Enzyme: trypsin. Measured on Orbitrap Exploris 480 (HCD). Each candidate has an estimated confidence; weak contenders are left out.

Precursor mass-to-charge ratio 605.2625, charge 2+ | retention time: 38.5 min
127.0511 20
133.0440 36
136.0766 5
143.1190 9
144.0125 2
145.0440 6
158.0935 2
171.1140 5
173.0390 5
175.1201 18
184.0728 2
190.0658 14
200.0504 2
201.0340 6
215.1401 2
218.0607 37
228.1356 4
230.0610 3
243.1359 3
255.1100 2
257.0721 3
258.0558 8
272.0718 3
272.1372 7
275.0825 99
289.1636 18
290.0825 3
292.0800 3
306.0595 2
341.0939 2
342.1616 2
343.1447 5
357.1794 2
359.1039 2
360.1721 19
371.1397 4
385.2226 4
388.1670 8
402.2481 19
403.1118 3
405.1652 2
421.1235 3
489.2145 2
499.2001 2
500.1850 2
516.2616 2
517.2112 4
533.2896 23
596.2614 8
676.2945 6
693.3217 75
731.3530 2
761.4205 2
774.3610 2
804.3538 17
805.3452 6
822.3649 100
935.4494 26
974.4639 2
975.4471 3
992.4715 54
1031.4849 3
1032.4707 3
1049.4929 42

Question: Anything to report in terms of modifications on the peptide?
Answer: Yes. To report: carbamidomethylation on C1 and carbamidomethylation on C6.

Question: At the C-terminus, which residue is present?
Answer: Arginine, symbol R.

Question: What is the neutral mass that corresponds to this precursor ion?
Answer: Subtract 1.00728 from the m/z and multiply the result by 2: 1208.510 Da.

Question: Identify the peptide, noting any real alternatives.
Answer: {"C(cam)GGLEC(cam)MLNR": "99%"}

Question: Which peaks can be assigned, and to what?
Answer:
175.1201 y1
289.1636 y2
402.2481 y3
533.2896 y4
693.3217 y5
822.3649 y6
935.4494 y7
992.4715 y8
1049.4929 y9
218.0607 b2
275.0825 b3
388.1670 b4
517.2112 b5
158.0935 y1-NH3
272.1372 y2-NH3
385.2226 y3-NH3
516.2616 y4-NH3
676.2945 y5-NH3
804.3538 y6-H2O
805.3452 y6-NH3
974.4639 y8-H2O
975.4471 y8-NH3
1031.4849 y9-H2O
1032.4707 y9-NH3
200.0504 b2-H2O
257.0721 b3-H2O
499.2001 b5-H2O
133.0440 a1
190.0658 a2
360.1721 a4
489.2145 a5
596.2614 p-H2O^2
143.1190 int(GL-CO)
171.1140 int(GL)
215.1401 int(LE-CO)
228.1356 int(LN)
243.1359 int(LE)
272.0718 int(EC(cam)-H2O)
290.0825 int(EC(cam))
292.0800 int(C(cam)M)
357.1794 int(GGLE)
403.1118 int(EC(cam)M-H2O)
405.1652 int(C(cam)ML)
421.1235 int(EC(cam)M)

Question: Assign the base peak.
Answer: The ion at m/z 822.3649 is y6, corresponding to the last 6 residues (ECMLNR), charge 1+.

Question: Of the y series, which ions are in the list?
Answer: y1, y2, y3, y4, y5, y6, y7, y8 and y9.

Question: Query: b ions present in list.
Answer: b2, b3, b4 and b5.

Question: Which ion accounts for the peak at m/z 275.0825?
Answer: The peak at m/z 275.0825 comes from b3, that is, the first 3 residues (CGG), charge 1+.